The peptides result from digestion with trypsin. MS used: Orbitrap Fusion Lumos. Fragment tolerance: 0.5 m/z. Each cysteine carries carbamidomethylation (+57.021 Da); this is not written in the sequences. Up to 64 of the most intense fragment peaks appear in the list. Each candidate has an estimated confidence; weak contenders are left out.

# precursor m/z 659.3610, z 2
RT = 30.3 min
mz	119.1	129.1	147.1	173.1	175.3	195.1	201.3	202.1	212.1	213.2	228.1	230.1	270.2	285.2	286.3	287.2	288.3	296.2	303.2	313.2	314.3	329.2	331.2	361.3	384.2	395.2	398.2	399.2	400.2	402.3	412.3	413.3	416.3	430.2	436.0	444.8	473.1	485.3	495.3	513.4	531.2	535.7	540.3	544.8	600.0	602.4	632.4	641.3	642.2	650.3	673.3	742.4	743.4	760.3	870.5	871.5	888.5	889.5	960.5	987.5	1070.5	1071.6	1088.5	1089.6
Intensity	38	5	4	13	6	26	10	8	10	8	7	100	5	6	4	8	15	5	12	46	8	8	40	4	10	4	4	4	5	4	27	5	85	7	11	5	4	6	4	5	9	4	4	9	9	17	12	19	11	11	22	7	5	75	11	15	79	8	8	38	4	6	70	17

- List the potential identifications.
  TQTVQSAADIRK (prob. 99%)

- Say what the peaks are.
  129.1 (y1-H2O+); 147.1 (y1+); 212.1 (b2-H2O+); 230.1 (b2+); 285.2 (y2-H2O+); 303.2 (y2+); 313.2 (b3-H2O+); 331.2 (b3+); 398.2 (y3-H2O+); 399.2 (y3-NH3+); 402.3 (a4+); 412.3 (b4-H2O+); 416.3 (y3+); 430.2 (b4+); 444.8 (y8++); 485.3 (y9-H2O++); 513.4 (y4-H2O+); 531.2 (y4+); 540.3 (b5-H2O+); 544.8 (y10++); 600.0 (y11-H2O++); 602.4 (y5+); 650.3 (p-H2O++); 673.3 (y6+); 742.4 (y7-H2O+); 760.3 (y7+); 870.5 (y8-H2O+); 871.5 (y8-NH3+); 888.5 (y8+); 889.5 (y8+ isotope); 987.5 (y9+); 1070.5 (y10-H2O+); 1071.6 (y10-NH3+); 1088.5 (y10+); 1089.6 (y10+ isotope)

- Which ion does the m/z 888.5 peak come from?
  m/z: 888.5 | Ion: y8+ | Description: the last 8 residues (QSAADIRK), charge 1+